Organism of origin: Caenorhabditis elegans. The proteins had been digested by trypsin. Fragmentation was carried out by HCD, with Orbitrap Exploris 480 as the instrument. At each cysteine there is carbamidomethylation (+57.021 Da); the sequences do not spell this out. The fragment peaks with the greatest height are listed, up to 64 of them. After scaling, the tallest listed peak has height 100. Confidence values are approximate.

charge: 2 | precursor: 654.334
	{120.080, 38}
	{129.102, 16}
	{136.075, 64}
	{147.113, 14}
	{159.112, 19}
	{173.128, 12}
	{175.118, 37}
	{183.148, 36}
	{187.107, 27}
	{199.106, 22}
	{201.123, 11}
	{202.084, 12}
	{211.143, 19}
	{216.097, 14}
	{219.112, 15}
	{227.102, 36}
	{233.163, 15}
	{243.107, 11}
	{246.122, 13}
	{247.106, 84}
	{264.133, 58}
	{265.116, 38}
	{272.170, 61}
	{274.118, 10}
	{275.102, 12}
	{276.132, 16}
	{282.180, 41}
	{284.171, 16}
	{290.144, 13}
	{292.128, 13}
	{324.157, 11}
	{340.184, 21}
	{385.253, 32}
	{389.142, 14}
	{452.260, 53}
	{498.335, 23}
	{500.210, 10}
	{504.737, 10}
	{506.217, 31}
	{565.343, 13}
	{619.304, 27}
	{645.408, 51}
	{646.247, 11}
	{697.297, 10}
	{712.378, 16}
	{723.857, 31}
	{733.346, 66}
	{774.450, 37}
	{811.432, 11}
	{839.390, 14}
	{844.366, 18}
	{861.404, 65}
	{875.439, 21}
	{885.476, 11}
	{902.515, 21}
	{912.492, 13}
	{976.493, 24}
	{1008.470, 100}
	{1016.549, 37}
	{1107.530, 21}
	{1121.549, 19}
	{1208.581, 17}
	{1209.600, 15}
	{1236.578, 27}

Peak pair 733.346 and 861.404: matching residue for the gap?
With a residue mass of 128.059, glutamine (Q) matches the gap of 128.058.

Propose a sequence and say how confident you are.
- VSIFQNLSEDR	firm, 99%

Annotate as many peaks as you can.
175.118,y1
290.144,y2
506.217,y4
619.304,y5
733.346,y6
861.404,y7
1008.470,y8
504.737,y8++
1121.549,y9
1208.581,y10
187.107,b2
844.366,y7-NH3
282.180,b3-H2O
159.112,a2
120.080,imm F